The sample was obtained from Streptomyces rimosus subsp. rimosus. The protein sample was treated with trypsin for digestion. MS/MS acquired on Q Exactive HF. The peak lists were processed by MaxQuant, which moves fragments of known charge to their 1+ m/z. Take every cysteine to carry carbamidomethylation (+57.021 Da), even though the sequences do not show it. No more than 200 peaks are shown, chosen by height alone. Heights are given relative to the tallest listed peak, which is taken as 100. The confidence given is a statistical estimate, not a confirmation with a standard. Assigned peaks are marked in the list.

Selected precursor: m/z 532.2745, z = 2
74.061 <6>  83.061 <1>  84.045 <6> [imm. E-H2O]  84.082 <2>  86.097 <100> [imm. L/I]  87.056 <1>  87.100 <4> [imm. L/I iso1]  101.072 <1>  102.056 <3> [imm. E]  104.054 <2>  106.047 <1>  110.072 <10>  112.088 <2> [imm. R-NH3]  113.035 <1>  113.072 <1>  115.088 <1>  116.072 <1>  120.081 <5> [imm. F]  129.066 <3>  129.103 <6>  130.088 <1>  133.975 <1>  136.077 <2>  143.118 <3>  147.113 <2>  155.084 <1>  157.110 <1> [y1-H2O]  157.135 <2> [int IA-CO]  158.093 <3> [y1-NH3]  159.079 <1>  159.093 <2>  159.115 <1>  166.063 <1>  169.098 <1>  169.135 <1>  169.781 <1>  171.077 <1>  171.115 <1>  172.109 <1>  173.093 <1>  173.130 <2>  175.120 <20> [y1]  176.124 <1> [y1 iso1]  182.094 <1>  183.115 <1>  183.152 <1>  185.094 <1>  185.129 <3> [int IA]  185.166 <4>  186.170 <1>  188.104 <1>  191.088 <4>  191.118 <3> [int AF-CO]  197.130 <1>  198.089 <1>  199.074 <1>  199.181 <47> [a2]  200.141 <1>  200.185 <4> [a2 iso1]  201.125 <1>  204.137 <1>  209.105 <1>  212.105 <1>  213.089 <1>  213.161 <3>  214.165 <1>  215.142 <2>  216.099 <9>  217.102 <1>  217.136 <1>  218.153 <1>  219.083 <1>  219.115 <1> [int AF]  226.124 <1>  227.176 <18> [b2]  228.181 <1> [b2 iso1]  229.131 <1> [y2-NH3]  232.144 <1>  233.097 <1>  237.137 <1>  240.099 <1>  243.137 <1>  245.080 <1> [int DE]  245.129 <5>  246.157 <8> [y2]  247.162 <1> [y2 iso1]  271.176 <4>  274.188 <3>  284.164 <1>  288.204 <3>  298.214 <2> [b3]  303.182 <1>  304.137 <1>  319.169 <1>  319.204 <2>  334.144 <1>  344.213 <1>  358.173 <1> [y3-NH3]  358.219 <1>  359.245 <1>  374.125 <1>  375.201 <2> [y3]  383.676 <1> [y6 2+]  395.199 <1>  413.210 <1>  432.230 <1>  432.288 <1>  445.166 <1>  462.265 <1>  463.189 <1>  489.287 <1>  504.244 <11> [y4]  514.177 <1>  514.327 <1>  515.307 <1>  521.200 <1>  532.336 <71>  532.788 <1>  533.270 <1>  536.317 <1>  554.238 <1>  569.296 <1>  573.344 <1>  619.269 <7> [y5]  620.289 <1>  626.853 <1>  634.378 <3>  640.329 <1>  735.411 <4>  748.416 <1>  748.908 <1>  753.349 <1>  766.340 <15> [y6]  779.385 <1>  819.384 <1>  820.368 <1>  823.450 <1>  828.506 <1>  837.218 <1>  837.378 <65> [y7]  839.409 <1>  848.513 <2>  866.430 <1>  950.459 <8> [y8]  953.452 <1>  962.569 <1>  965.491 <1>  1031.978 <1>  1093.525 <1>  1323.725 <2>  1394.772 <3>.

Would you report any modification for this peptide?
No, none to report.

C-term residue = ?
R, arginine.

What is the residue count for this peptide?
9 residues in total.

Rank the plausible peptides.
#1 IIAFDEEAR - confident, 99%

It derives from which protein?
Chaperonin GroEL (groL1, A0ABY3Z162), residues 4 to 12.

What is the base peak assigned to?
m/z 86.097 represents imm. L/I, namely the immonium ion of leucine or isoleucine.

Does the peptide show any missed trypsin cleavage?
It has none.